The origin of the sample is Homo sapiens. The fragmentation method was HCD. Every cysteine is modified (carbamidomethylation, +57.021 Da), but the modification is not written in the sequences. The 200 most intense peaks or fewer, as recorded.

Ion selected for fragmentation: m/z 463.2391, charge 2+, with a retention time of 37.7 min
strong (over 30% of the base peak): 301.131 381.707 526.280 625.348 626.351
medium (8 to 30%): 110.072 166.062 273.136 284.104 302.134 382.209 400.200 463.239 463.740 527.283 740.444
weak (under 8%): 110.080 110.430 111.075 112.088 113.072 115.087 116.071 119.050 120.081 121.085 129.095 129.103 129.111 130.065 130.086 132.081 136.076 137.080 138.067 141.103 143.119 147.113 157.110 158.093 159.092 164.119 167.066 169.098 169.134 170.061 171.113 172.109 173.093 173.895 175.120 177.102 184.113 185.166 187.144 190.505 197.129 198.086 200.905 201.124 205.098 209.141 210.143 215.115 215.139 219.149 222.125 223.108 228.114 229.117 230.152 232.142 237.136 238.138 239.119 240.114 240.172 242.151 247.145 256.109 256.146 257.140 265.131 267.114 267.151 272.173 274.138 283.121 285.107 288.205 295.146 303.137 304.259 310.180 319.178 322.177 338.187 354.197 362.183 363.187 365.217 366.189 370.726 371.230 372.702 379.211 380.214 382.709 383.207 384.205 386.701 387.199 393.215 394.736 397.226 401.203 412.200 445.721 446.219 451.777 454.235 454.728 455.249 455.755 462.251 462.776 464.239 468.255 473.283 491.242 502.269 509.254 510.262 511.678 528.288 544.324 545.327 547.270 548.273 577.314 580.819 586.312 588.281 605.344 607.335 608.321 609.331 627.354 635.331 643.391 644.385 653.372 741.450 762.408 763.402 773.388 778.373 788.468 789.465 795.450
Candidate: YHVFFGR (secure, 99%)
Modifications: none
Calculated monoisotopic mass: 924.4606 Da
Precursor error: +3.3 ppm
From protein: Ribitol-5-phosphate xylosyltransferase 1 (RXYLT1, Q9Y2B1)
Protein positions: 25-31
Protein's organism: Homo sapiens
Measured neutral mass: 924.464 Da
Order not fixed by the main ion series: none
Assigned peaks: 175.120 y1, 232.142 y2, 379.211 y3, 526.280 y4, 625.348 y5, 762.408 y6, 381.707 y6++, 301.131 b2, 400.200 b3, 547.270 b4, 157.110 y1-H2O, 158.093 y1-NH3, 215.115 y2-NH3, 362.183 y3-NH3, 509.254 y4-NH3, 608.321 y5-NH3, 283.121 b2-H2O, 265.131 b4-H2O++, 273.136 a2, 454.235 precursor-H2O++, 454.728 precursor-NH3++, 463.239 precursor++, 177.102 int(FG-CO), 205.098 int(FG), 209.141 int(HV-CO), 219.149 int(VF-CO), 237.136 int(HV), 247.145 int(VF), 267.151 int(FF-CO), 295.146 int(FF), 384.205 int(HVF), 110.072 H immonium, 112.088 R-NH3 immonium, 120.081 F immonium, 136.076 Y immonium, 111.075 H immonium 13C, 121.085 F immonium 13C, 137.080 Y immonium 13C, 210.143 int(HV-CO) 13C, 238.138 int(HV) 13C, 274.138 a2 13C, 302.134 b2 13C, 303.137 b2 13C2, 363.187 y3-NH3 13C, 380.214 y3 13C, 382.209 y6++ 13C, 382.709 y6++ 13C2, 401.203 b3 13C, 463.740 precursor++ 13C, 464.239 precursor++ 13C2, 510.262 y4-NH3 13C, 527.283 y4 13C, 528.288 y4 13C2, 548.273 b4 13C, 626.351 y5 13C, 627.354 y5 13C2